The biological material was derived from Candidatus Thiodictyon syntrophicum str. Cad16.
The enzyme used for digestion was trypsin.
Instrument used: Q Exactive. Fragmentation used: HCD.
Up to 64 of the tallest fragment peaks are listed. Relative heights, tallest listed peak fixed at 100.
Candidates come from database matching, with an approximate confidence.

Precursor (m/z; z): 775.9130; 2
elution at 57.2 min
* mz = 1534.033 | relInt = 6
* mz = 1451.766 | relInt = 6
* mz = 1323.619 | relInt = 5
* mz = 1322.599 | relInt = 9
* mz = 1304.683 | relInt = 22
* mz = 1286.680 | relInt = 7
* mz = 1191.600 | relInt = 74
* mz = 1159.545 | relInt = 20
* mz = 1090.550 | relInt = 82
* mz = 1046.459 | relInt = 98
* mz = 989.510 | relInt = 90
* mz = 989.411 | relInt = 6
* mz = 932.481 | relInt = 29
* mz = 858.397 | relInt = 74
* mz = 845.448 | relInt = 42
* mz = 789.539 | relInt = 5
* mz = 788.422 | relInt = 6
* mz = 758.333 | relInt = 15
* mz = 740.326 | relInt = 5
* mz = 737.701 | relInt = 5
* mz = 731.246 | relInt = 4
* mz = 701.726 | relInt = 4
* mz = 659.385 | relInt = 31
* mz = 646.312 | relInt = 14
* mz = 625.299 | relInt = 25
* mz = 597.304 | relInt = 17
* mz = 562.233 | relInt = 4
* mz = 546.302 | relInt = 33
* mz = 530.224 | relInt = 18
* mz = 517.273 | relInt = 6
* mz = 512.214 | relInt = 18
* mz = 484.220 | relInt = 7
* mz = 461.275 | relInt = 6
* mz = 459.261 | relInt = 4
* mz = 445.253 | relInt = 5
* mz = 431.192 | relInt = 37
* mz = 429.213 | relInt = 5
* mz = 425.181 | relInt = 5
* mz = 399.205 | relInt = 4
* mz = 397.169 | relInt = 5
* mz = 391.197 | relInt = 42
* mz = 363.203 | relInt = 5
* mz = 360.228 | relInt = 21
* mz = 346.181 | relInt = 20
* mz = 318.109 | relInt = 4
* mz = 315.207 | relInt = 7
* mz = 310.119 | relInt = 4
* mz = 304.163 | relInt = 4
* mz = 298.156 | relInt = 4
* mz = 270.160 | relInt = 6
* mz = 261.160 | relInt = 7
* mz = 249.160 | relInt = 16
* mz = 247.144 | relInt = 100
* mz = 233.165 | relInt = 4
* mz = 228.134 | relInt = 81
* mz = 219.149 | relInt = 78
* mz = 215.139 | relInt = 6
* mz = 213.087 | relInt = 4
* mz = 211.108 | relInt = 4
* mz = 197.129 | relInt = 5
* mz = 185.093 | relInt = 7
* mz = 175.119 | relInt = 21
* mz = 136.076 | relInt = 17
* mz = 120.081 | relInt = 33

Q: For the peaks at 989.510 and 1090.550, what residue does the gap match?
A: Between the peaks lies a gap of 101.040, matching threonine (T), for which the residue mass is 101.048.

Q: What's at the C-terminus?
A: Arginine (R)

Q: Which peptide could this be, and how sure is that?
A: VFLTTGSGEITVNGR [0.99]

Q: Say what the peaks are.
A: 175.12 y1, 346.18 y3, 445.25 y4, 546.30 y5, 659.39 y6, 788.42 y7, 845.45 y8, 932.48 y9, 989.51 y10, 1090.55 y11, 1191.60 y12, 1304.68 y13, 247.14 b2, 360.23 b3, 461.28 b4, 1286.68 y13-H2O, 219.15 a2, 197.13 internal LT-H2O, 215.14 internal LT, 233.17 internal FL-CO, 261.16 internal FL, 120.08 imm F
Another precursor seems to contribute: INYIGMPDEAAAER (2+, m/z 775.37): 228.13 b2, 304.16 y2, 391.20 b3, 517.27 y5, 646.31 y6, 858.40 y8, 1046.46 y10, 1159.55 y11, 1322.60 y12